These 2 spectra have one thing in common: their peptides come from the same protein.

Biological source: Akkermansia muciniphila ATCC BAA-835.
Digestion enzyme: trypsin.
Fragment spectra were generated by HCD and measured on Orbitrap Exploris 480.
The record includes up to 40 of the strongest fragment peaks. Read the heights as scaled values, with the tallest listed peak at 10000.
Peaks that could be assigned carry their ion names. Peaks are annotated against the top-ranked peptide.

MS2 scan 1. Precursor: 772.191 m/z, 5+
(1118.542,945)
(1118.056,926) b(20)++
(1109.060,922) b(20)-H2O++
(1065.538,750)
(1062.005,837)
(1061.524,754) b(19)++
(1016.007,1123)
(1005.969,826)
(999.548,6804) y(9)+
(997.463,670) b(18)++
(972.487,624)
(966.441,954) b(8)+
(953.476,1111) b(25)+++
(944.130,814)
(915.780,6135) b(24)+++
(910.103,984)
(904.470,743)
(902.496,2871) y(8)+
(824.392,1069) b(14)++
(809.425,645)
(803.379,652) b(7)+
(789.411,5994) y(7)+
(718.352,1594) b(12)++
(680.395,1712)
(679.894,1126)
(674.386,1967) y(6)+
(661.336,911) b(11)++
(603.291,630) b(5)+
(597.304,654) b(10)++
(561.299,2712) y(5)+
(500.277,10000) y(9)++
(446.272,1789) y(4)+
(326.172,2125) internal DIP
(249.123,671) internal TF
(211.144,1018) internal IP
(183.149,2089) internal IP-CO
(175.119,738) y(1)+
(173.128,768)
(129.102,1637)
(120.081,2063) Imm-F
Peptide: VMRTDAEYKVQNPDGTMGKITFFDIPLDLDSIAR
Posterior probability: 99%

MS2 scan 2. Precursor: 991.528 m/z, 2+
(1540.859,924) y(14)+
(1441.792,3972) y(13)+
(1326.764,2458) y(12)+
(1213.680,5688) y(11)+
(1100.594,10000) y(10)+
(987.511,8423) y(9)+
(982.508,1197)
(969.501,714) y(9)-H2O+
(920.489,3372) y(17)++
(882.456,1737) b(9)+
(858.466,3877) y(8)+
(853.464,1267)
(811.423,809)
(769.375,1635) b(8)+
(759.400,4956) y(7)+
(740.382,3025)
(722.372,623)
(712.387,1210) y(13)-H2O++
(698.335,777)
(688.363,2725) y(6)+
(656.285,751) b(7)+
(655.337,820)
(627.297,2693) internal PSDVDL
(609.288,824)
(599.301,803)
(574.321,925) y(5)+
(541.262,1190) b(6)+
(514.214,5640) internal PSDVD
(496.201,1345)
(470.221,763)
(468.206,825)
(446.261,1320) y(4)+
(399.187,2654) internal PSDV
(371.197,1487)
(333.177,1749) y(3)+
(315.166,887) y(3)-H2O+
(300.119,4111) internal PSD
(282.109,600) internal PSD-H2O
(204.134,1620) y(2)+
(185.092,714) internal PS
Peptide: AAPSDVDLLIEVANQIEGK
Posterior probability: 99%

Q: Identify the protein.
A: NADH dehydrogenase (Quinone) (Amuc_1612, B2ULY8).

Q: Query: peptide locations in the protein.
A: VMRTDAEYKVQNPDGTMGKITFFDIPLDLDSIAR (305-338), AAPSDVDLLIEVANQIEGK (398-416).

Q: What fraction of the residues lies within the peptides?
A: Together they cover 53 out of 466 residues (11%).